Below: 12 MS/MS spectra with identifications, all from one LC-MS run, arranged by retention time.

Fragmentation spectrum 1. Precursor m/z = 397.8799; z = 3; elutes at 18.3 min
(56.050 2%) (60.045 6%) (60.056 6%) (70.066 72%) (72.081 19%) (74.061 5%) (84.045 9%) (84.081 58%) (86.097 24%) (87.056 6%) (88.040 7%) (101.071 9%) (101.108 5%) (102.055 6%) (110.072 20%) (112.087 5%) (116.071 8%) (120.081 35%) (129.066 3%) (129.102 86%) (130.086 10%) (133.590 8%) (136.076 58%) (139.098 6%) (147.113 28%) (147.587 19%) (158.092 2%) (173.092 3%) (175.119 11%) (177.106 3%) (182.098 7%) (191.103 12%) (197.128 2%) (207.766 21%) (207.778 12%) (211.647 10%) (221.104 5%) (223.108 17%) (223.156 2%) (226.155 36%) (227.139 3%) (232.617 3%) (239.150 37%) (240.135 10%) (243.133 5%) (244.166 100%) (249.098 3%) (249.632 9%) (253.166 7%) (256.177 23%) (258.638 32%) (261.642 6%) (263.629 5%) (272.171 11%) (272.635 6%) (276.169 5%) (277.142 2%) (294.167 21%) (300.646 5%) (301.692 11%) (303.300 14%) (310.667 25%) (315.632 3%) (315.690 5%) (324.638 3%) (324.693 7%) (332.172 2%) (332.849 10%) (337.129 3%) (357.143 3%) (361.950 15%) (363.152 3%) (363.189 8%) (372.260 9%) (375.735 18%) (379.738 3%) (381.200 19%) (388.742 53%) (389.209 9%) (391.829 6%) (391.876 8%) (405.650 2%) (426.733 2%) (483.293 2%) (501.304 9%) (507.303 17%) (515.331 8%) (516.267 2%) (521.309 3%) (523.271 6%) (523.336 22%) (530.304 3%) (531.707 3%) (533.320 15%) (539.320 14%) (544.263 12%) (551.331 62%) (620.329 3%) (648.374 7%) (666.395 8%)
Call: RHSYFEKPK
Chance of being right: 0.99
Chemical formula: C55H82N16O14 | Mass error: -1.5 ppm | Protein: Protein Red (Ik, Q9Z1M8) | Protein's organism: Mus musculus | Residues whose order the peaks leave open: R1-H2
Peak labels:
60.05  immonium S
70.07  immonium P
74.06  y1^2+
84.05  immonium E-18
84.08  immonium K-17
101.11  immonium K
102.06  immonium E
110.07  immonium H
112.09  immonium R-17
120.08  immonium F
129.10  y1-18
130.09  y1-17
136.08  immonium Y
147.11  y1
147.59  b2^2+
182.10  b3-18^2+
191.10  b3^2+
226.16  y2-18
227.14  y2-17
244.17  y2
263.63  b4-18^2+
272.64  b4^2+
277.14  b2-17
294.17  b2
324.69  y5^2+
363.19  b3-18
372.26  y3
381.20  b3
391.88  prec-18^3+
483.29  y4-18
501.30  y4
516.27  a4
523.27  b8^2+
544.26  b4
648.37  y5

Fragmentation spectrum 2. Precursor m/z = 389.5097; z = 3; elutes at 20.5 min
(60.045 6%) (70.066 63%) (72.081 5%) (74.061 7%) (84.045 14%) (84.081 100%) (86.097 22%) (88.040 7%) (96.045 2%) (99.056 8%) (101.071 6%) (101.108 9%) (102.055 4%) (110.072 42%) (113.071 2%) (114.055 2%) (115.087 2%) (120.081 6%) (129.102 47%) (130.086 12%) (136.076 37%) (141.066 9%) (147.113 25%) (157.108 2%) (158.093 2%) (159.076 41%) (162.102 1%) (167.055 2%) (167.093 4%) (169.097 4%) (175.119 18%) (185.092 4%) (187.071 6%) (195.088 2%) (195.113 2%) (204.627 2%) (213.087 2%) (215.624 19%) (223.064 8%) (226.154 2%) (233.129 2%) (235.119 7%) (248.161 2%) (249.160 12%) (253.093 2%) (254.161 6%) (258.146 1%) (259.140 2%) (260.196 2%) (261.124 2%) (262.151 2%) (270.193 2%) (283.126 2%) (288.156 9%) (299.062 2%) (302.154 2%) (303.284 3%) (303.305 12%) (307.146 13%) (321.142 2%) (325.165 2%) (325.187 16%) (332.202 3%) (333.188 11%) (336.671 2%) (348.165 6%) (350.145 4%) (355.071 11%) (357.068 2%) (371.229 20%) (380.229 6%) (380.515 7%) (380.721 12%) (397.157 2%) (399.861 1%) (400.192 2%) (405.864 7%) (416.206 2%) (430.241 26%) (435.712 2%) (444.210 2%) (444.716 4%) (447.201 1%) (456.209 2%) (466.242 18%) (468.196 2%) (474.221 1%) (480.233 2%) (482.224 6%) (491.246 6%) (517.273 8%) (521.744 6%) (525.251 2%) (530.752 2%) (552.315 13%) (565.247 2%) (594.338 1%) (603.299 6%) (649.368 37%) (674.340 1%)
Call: KESEQPAC[Methylthio]TK
Chance of being right: 0.90
Chemical formula: C46H79N13O18S2 | Mass error: -3.0 ppm | Protein: Protein TASOR (Tasor, Q69ZR9) | Protein's organism: Mus musculus | Residues whose order the peaks leave open: K1-E2, S3-E4
Peak labels:
60.05  immonium S
70.07  immonium P
74.06  y1^2+
84.05  immonium E-18
84.08  immonium K-17
101.07  immonium Q
101.11  a1
102.06  immonium E
129.10  y1-18
130.09  y1-17
147.11  y1
248.16  y2
258.15  b2
283.13  y5^2+
397.16  y3
456.21  b4-18
468.20  y4
474.22  b4
565.25  y5

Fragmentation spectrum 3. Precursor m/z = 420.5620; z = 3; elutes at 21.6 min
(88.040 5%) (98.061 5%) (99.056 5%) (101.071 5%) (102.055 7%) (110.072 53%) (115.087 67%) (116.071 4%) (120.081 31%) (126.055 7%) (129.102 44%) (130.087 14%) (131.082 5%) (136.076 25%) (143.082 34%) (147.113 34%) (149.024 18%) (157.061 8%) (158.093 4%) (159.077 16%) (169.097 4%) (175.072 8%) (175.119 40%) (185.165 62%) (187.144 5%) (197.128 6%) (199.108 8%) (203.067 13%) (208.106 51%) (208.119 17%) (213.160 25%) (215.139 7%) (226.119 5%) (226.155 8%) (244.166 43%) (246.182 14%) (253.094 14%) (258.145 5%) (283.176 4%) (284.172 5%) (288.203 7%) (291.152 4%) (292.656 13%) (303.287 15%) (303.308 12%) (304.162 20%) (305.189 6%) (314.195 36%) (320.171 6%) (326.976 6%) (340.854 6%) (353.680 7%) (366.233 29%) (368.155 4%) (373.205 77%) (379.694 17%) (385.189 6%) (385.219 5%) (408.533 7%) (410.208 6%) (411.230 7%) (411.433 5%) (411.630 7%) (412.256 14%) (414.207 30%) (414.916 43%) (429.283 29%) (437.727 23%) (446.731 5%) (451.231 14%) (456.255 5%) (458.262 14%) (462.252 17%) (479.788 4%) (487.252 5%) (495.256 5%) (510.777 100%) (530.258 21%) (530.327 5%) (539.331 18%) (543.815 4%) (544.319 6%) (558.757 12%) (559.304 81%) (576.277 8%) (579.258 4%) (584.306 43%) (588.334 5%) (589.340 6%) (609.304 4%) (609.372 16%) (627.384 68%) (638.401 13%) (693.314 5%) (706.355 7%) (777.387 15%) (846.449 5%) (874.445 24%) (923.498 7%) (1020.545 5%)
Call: AAPPPREEPAPK
Chance of being right: 0.99
Chemical formula: C56H90N16O17 | Mass error: -2.2 ppm | Protein: Histone-lysine N-methyltransferase 2A (Kmt2a, P55200) | Protein's organism: Mus musculus | Residues whose order the peaks leave open: P5-E8, P9-A10
Peak labels:
102.06  immonium E
115.09  a2
129.10  y1-18
130.09  y1-17
143.08  b2
147.11  y1
226.16  y2-18
244.17  y2
340.85  y9^3+
373.21  y10^3+
412.26  y4
462.25  y8^2+
510.78  y9^2+
559.30  y10^2+
609.30  int. PPREE
706.36  int. PPPREE
923.50  y8
1020.55  y9

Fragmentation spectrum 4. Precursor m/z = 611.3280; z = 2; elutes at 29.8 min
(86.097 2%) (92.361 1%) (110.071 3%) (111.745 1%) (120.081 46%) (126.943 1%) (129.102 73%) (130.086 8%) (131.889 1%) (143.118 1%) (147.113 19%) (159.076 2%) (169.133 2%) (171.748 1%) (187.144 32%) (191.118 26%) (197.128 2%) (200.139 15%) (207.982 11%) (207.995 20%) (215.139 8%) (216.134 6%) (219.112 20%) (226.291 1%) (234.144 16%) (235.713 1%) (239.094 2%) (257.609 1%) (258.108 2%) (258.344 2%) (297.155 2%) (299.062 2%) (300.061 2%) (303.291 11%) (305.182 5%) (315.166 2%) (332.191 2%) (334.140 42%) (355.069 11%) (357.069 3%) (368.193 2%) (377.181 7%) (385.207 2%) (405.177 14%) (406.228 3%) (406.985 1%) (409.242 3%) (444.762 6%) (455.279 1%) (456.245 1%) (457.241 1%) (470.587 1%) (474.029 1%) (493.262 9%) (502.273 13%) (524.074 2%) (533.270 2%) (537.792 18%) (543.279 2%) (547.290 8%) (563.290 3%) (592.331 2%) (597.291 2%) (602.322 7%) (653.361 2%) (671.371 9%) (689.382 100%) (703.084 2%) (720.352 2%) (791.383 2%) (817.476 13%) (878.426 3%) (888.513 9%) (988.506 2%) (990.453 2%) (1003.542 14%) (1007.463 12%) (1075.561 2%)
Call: FADAKPVSTASK
Chance of being right: 0.99
Chemical formula: C54H88N14O18 | Mass error: +1.1 ppm | Protein: Cytoskeleton-associated protein 2 (Ckap2, Q3V1H1) | Protein's organism: Mus musculus | Residues whose order the peaks leave open: none
Peak labels:
120.08  immonium F
129.10  y1-18
130.09  y1-17
147.11  y1
159.08  int. AS
169.13  int. PV-28
191.12  a2
197.13  int. PV
200.14  int. AK
216.13  y2-18
219.11  b2
234.14  y2
258.11  int. ADA
305.18  y3
315.17  int. DAK
334.14  b3
377.18  a4
385.21  int. PVST
405.18  b4
406.23  y4
409.24  y8^2+
444.76  y9^2+
456.25  int. PVSTA
493.26  y5
502.27  y10^2+
533.27  b5
537.79  y11^2+
543.28  int. PVSTAS
592.33  y6
602.32  prec-18^2+
671.37  y7-18
689.38  y7
817.48  y8
888.51  y9
988.51  b10
1003.54  y10

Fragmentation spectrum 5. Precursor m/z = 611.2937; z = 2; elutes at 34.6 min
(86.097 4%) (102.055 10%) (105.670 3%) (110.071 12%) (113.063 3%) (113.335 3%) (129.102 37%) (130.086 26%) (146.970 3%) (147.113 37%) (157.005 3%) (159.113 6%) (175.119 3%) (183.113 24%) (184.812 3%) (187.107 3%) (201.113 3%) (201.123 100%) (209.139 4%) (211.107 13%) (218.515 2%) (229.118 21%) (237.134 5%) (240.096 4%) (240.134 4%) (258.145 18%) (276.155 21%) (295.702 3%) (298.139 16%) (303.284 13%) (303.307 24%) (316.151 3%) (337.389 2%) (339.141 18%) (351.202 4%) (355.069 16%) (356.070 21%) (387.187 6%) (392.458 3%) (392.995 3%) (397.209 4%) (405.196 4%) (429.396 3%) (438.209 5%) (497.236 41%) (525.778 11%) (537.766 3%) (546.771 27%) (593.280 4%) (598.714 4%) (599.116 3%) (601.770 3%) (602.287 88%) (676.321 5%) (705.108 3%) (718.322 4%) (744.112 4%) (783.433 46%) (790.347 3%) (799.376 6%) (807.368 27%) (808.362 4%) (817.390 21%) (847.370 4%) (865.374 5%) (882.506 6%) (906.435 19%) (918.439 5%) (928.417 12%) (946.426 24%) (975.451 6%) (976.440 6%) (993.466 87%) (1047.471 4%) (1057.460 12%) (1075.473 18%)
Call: EVSVMRDEEK
Chance of being right: 0.99
Chemical formula: C49H84N14O20S | Mass error: +1.8 ppm | Protein: Kinesin-like protein KIF20B (Kif20b, Q80WE4) | Protein's organism: Mus musculus | Residues whose order the peaks leave open: R6-D7
Peak labels:
102.06  a1
129.10  y1-18
130.09  y1-17
147.11  y1
159.11  int. VS-28
187.11  int. VS
201.12  a2
211.11  b2-18
229.12  b2
258.15  y2-18
276.16  y2
298.14  b3-18
316.15  b3
387.19  y3-18
397.21  b4-18
405.20  y3
497.24  y8^2+
537.77  y9-18^2+
546.77  y9^2+
602.29  prec-18^2+
676.32  y5
790.35  y6-17
799.38  b7-18
807.37  y6
817.39  b7
906.44  y7
918.44  a8
928.42  b8-18
946.43  b8
975.45  y8-18
976.44  y8-17
993.47  y8
1047.47  a9
1057.46  b9-18
1075.47  b9

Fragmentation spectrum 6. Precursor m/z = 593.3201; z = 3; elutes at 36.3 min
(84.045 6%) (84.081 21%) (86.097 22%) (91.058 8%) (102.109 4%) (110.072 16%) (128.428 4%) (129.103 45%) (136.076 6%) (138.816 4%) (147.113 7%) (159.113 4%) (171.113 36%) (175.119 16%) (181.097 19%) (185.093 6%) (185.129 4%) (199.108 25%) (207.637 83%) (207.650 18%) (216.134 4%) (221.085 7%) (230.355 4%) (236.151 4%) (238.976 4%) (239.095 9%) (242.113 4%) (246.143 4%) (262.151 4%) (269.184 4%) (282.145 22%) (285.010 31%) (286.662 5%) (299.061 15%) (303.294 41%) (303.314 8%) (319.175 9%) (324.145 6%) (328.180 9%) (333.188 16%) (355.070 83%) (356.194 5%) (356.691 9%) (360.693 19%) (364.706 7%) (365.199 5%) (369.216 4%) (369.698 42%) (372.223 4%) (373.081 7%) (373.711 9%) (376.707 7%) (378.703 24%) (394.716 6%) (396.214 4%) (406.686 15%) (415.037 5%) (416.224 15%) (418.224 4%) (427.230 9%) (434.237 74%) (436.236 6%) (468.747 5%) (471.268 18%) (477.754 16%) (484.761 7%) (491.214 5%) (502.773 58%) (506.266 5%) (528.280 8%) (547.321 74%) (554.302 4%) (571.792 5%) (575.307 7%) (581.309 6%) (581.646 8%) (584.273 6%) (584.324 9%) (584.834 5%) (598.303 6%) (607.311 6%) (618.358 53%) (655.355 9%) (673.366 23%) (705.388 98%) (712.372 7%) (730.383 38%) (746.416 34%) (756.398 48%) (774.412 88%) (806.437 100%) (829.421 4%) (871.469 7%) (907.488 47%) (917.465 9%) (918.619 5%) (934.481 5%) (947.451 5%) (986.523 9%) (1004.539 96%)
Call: RKADTTTPTTSAITASR
Chance of being right: 0.99
Chemical formula: C72H128N24O28 | Mass error: +3.1 ppm | Protein: Bromodomain-containing protein 3 (Brd3, Q8K2F0) | Protein's organism: Mus musculus | Residues whose order the peaks leave open: R1-D4
Peak labels:
84.08  immonium K-17
86.10  immonium L/I
171.11  int. TP-28
175.12  y1
181.10  int. TP-18
185.13  int. AI
199.11  int. TP
262.15  y2
286.66  b5^2+
328.18  b6-18^2+
333.19  y3
378.70  b7-18^2+
394.72  y8-18^2+
416.22  y4-18
427.23  b8-18^2+
434.24  y4
436.24  b8^2+
471.27  b4
477.75  b9-18^2+
502.77  y10^2+
528.28  b10-18^2+
547.32  y5
554.30  b5-18
571.79  b11-18^2+
607.31  b12-18^2+
618.36  y6
655.36  b6-18
673.37  b6
705.39  y7
746.42  a7
756.40  b7-18
774.41  b7
806.44  y8
871.47  b8
907.49  y9
986.52  y10-18
1004.54  y10

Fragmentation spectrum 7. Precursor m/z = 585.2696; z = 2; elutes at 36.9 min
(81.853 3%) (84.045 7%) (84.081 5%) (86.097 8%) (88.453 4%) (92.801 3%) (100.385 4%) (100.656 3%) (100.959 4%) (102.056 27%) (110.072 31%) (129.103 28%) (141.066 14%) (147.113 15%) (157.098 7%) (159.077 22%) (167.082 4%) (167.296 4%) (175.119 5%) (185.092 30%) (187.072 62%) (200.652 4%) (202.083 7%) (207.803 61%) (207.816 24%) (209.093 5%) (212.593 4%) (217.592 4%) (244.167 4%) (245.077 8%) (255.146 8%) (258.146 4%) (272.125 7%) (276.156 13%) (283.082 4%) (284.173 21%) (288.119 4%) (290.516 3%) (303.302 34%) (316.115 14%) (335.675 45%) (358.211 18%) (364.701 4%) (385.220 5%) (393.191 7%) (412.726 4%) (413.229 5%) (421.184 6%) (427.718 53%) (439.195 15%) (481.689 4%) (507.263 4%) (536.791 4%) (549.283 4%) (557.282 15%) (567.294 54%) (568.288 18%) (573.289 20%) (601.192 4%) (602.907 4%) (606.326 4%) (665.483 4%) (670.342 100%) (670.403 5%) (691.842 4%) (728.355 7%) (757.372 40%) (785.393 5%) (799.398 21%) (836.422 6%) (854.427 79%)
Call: ADEPSPPAEEK
Chance of being right: 0.99
Chemical formula: C49H76N12O21 | Mass error: -0.1 ppm | Protein: General transcription factor 3C polypeptide 4 (Gtf3c4, Q8BMQ2) | Protein's organism: Mus musculus | Residues whose order the peaks leave open: A1-D2, P7-E9
Peak labels:
84.05  immonium E-18
84.08  immonium K-17
102.06  immonium E
129.10  y1-18
147.11  y1
157.10  int. PS-28
159.08  a2
167.08  int. PS-18
185.09  int. PS
187.07  b2
245.08  int. DE
258.15  y2-18
276.16  y2
288.12  a3
316.12  b3
335.68  y6^2+
427.72  y8^2+
573.29  y5
670.34  y6
757.37  y7
836.42  y8-18
854.43  y8

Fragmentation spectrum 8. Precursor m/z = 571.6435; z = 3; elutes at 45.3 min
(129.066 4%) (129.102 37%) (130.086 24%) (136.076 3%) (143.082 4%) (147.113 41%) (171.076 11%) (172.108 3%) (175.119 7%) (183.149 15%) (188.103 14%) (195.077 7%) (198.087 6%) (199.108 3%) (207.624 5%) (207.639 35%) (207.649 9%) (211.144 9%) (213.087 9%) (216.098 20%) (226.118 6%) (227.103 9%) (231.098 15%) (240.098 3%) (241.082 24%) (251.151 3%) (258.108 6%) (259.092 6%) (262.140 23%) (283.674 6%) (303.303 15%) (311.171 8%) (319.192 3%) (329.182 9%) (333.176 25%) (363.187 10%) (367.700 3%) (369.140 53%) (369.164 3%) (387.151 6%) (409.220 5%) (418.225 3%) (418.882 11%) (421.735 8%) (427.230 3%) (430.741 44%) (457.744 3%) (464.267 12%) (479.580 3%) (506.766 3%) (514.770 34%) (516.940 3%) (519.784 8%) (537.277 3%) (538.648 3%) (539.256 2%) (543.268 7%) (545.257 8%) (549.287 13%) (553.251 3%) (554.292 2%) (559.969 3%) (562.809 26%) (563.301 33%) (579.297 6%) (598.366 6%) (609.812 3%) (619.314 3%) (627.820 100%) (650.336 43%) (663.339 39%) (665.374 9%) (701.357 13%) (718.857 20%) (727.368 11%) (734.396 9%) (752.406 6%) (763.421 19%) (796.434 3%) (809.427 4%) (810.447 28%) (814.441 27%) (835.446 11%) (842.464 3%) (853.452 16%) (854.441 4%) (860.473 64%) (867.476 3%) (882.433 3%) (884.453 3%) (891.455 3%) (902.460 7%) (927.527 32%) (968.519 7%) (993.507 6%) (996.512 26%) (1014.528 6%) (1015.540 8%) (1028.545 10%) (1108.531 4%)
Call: KHQTVASTPLTSVTDK
Chance of being right: 0.99
Chemical formula: C73H125N21O26 | Mass error: -1.0 ppm | Protein: Anillin (Anln, Q8K298) | Protein's organism: Mus musculus | Residues whose order the peaks leave open: K1-A6, S12-V13
Peak labels:
129.10  y1-18
130.09  y1-17
147.11  y1
262.14  y2
311.17  int. QTV-18
329.18  int. QTV
363.19  y3
367.70  b7-18^2+
418.23  b8-18^2+
421.74  y8-18^2+
427.23  b8^2+
430.74  y8^2+
549.29  y5
650.34  y6
665.37  b6
734.40  b7-18
752.41  b7
763.42  y7
835.45  b8-18
842.46  y8-18
853.45  b8
860.47  y8

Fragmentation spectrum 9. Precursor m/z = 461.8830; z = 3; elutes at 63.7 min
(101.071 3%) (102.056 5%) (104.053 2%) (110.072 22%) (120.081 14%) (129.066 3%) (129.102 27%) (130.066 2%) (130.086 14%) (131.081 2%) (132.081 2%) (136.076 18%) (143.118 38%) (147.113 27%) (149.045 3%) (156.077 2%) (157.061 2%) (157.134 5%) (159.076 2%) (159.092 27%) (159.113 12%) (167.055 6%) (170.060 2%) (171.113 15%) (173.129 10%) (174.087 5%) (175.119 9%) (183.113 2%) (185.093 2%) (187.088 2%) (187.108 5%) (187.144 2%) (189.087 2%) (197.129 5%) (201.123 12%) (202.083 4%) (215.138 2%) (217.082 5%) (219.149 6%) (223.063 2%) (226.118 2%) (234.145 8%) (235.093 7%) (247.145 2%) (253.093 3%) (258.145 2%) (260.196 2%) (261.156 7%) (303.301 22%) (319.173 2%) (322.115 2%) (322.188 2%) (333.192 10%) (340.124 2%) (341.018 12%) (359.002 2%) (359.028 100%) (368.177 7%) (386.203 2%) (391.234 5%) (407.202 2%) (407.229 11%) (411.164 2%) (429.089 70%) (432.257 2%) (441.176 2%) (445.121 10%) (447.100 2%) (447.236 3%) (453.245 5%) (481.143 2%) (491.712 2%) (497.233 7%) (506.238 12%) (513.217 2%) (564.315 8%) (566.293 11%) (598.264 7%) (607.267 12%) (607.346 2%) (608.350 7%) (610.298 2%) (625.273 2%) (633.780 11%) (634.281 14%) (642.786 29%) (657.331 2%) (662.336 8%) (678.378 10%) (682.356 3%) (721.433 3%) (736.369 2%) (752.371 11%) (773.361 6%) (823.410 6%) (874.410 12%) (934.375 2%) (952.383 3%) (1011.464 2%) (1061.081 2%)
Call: VASDHTYYNWK
Chance of being right: 0.99
Chemical formula: C64H86N16O19 | Mass error: +1.2 ppm | Protein: Little elongation complex subunit 1 (Ice1, E9Q286) | Protein's organism: Mus musculus | Residues whose order the peaks leave open: none
Peak labels:
110.07  immonium H
129.10  y1-18
130.09  y1-17
136.08  immonium Y
143.12  a2
147.11  y1
159.09  immonium W
171.11  b2
258.15  b3
322.12  int. SDH-18
333.19  y2
340.12  int. SDH
411.16  int. ASDH
441.18  int. YYN
447.24  y3
497.23  y7-18^2+
506.24  y7^2+
598.26  y9-18^2+
607.27  y9^2+
610.30  y4
633.78  y10-18^2+
634.28  y10-18^2+ M+1
642.79  y10^2+
773.36  y5
874.41  y6
1011.46  y7

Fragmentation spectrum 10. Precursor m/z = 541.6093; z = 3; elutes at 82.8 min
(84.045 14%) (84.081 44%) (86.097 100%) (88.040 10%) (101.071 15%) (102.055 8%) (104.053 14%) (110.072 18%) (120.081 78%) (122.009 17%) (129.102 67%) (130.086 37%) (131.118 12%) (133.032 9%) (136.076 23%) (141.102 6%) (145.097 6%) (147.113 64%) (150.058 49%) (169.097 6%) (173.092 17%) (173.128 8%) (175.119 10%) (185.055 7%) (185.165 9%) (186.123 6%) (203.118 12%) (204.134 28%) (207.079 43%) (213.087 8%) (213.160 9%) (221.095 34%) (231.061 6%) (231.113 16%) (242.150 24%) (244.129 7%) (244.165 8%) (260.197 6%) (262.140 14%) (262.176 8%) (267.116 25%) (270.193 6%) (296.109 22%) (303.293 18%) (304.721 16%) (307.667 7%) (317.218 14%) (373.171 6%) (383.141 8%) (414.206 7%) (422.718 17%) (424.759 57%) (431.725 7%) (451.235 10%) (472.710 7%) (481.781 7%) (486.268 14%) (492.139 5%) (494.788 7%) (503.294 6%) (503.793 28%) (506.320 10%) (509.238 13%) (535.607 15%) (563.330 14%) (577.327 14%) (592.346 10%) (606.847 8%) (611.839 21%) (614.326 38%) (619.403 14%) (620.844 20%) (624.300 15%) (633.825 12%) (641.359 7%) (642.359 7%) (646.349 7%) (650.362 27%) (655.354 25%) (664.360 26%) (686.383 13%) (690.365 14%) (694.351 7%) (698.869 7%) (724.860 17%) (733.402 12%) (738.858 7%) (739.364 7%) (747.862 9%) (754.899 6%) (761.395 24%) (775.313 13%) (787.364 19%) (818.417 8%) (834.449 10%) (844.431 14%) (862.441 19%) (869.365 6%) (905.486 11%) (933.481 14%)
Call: RRPLLPDGTFSSC[Methylthio]K
Chance of being right: 0.99
Chemical formula: C69H115N21O20S2 | Mass error: -0.5 ppm | Protein: Histone-lysine N-methyltransferase SETD5 (Setd5, Q5XJV7) | Protein's organism: Mus musculus | Residues whose order the peaks leave open: R1-L4, L5-D7, G8-T9
Peak labels:
84.08  immonium K-17
86.10  immonium L/I
88.04  immonium D
120.08  immonium F
129.10  y1-18
130.09  y1-17
147.11  y1
262.18  b4^2+
296.11  y2
383.14  y3
424.76  b7^2+
494.79  b9-18^2+
503.79  b9^2+
506.32  b4-17
535.61  prec-18^3+
577.33  b10^2+
611.84  b11-18^2+
619.40  b5-17
620.84  b11^2+
655.35  b12-18^2+
664.36  b12^2+
724.86  y13-18^2+
738.86  b13^2+
739.36  b13^2+ M+1
775.31  y7

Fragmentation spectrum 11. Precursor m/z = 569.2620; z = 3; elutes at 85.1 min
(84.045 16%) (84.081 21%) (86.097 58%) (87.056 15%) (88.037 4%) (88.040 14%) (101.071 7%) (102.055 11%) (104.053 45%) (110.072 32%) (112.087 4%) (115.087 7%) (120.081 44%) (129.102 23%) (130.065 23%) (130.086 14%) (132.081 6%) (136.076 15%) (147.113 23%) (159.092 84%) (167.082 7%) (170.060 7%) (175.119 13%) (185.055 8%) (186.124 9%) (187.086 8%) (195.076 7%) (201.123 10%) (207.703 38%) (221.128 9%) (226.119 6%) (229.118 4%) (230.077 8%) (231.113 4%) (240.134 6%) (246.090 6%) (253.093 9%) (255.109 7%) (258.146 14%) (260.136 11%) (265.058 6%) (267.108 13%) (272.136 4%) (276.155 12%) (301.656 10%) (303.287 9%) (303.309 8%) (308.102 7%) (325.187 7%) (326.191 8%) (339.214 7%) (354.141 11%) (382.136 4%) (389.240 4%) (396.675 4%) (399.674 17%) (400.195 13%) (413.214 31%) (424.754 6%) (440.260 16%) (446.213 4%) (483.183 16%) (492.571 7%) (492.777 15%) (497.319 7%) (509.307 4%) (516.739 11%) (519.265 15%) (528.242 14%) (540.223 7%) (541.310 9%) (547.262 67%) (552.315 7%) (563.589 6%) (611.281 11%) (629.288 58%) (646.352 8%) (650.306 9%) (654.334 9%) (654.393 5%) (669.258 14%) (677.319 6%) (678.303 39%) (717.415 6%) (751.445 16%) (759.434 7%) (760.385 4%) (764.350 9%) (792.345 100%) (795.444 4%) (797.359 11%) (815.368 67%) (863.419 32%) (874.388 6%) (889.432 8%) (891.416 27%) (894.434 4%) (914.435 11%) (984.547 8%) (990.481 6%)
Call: DRQFMNVWTDHEK
Chance of being right: 0.99
Chemical formula: C74H108N22O23S | Mass error: -2.1 ppm | Protein: Nuclear receptor corepressor 1 (Ncor1, Q60974) | Protein's organism: Mus musculus | Residues whose order the peaks leave open: D1-R2
Peak labels:
84.05  immonium E-18
84.08  immonium K-17
87.06  immonium N
88.04  a1
101.07  immonium Q
102.06  immonium E
104.05  immonium M
110.07  immonium H
112.09  immonium R-17
120.08  immonium F
129.10  y1-18
130.09  y1-17
147.11  y1
159.09  immonium W
246.09  int. MN
253.09  int. DH
255.11  b2-17
258.15  y2-18
267.11  int. HE
272.14  b2
276.16  y2
354.14  int. TDH
382.14  int. DHE
396.68  b6^2+
399.67  y6-17^2+
400.20  b3
413.21  y3
446.21  b7^2+
483.18  int. TDHE
519.27  a4
528.24  y4
540.22  int. WTDH
547.26  b4
563.59  prec-17^3+
611.28  y5-18
629.29  y5
650.31  a5
678.30  b5
764.35  a6
792.35  b6
797.36  y6-18
815.37  y6
863.42  a7
874.39  b7-17
891.42  b7
914.44  y7

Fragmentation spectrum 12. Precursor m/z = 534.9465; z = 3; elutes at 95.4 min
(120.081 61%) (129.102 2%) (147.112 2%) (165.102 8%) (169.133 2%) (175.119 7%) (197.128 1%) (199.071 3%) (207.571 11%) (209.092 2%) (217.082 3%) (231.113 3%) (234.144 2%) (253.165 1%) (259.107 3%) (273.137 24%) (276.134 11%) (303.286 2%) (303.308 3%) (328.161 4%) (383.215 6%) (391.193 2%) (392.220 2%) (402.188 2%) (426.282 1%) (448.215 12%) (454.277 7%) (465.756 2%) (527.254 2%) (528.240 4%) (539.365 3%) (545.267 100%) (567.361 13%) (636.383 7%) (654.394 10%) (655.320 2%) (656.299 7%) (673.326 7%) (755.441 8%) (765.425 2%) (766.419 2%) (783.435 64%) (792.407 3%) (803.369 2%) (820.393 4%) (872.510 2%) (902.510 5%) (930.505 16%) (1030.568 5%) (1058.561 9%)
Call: RPSLLSEFQPGSER
Chance of being right: 0.99
Chemical formula: C69H111N21O23 | Mass error: +0.9 ppm | Protein: Nuclear receptor corepressor 2 (Ncor2, Q9WU42) | Protein's organism: Mus musculus | Residues whose order the peaks leave open: R1-L4, S12-E13
Peak labels:
120.08  immonium F
175.12  y1
199.07  int. SE-18
217.08  int. SE
273.14  y5^2+
276.13  int. FQ
328.16  y6-18^2+
383.22  b7-18^2+
391.19  y3
392.22  b7^2+
402.19  y7-17^2+
426.28  a4
448.22  y4
454.28  b4
465.76  b8^2+
527.25  y5-18
528.24  y5-17
539.37  a5
545.27  y5
567.36  b5
636.38  b6-18
654.39  b6
655.32  y6-18
656.30  y6-17
673.33  y6
755.44  a7
765.43  b7-18
783.44  b7
803.37  y7-17
820.39  y7
902.51  a8
930.51  b8
1030.57  a9
1058.56  b9

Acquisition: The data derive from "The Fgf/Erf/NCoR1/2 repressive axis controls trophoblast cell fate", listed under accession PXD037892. The sample was sourced from Mus musculus. The study asks how Fgf/Erk signalling inhibition in mouse trophoblast stem cells turns the repressor Erf into a partner of the NCoR1/2 co-repressor complex to drive differentiation. Flag-tagged Erf or Tbl1x was pulled down from nuclear extracts of PD0325901-treated cells and interactors were identified by mass spectrometry. These two runs are Tbl1x-3xFlag pull-downs after PD treatment. Recorded for this sample: strain: TSGFP trophoblast stem cell line; material: trophoblast stem cells; genotype: Tbl1x-3xFlag overexpression; treatment: PD0325901; dose: 3 µM; extract: anti-FLAG co-immunoprecipitation of nuclear extract, on-bead digest; method: Q Exactive HF. Proteins were digested with trypsin. Spectra were acquired by HCD fragmentation.